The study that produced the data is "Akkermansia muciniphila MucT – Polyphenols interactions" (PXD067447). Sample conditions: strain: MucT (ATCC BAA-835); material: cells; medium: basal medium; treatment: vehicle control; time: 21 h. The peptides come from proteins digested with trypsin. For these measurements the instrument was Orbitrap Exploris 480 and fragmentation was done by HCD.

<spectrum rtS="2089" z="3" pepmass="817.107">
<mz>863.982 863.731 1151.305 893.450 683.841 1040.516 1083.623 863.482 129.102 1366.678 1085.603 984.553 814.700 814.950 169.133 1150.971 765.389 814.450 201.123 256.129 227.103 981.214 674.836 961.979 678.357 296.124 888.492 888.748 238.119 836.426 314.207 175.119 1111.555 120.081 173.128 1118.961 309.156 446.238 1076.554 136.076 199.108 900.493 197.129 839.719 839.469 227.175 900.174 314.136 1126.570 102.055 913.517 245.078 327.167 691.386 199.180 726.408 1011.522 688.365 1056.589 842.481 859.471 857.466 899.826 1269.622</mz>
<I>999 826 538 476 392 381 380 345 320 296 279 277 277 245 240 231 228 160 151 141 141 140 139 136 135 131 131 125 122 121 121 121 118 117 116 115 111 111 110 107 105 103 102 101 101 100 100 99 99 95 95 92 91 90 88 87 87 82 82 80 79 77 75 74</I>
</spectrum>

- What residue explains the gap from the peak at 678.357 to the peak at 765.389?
  Difference 87.032, in line with serine (S) (residue mass 87.032).

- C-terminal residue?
  R, that is, arginine.

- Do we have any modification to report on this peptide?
  No modification to report.

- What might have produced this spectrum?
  {"LLMEKQVAAVPGTAFGASGEGFLR": 0.90}

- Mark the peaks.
  102.055 imm. E; 120.081 imm. F; 175.119 y1; 199.180 a2; 227.175 b2; 238.119 int PGT-H2O; 256.129 int PGT; 327.167 int PGTA; 674.836 y14-H2O++; 678.357 y6; 683.841 y14++; 765.389 y7; 836.426 y8; 842.481 b7; 893.450 y9; 913.517 b8; 984.553 b9; 1040.516 y10; 1083.623 b10; 1111.555 y11; 1269.622 y13; 1366.678 y14

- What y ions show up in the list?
  y1, y6, y7, y8, y9, y10, y11, y13 and y14.